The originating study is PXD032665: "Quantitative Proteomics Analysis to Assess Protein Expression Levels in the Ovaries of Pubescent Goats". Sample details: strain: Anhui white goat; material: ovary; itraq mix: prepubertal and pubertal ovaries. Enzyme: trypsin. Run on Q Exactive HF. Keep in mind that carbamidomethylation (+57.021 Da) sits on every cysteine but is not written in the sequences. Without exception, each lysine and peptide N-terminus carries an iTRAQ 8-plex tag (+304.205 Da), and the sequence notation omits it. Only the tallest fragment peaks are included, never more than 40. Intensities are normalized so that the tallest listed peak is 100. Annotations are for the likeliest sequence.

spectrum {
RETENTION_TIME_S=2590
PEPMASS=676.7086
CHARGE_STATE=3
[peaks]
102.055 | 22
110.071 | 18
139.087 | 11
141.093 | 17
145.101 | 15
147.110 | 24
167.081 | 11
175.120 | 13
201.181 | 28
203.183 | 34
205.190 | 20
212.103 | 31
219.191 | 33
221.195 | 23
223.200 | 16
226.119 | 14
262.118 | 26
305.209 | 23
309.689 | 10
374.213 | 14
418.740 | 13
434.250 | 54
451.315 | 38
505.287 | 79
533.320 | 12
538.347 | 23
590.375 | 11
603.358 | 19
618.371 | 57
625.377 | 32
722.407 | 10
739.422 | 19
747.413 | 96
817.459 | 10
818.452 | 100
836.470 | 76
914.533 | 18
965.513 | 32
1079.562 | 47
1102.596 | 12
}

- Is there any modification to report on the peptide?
  No, none to report.

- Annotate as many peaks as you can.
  [(102.055, "imm E"), (212.103, "PN internal"), (262.118, "FN internal"), (305.209, "intact tag"), (418.740, "y5++"), (434.250, "b1"), (451.315, "y1"), (505.287, "b2"), (538.347, "y2"), (590.375, "a3"), (618.371, "b3"), (625.377, "y3"), (739.422, "y4"), (747.413, "b4"), (818.452, "b5"), (836.470, "y5"), (965.513, "b6"), (1079.562, "b7")]

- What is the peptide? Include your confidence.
  1) EAIEAFNIPNSSK [high]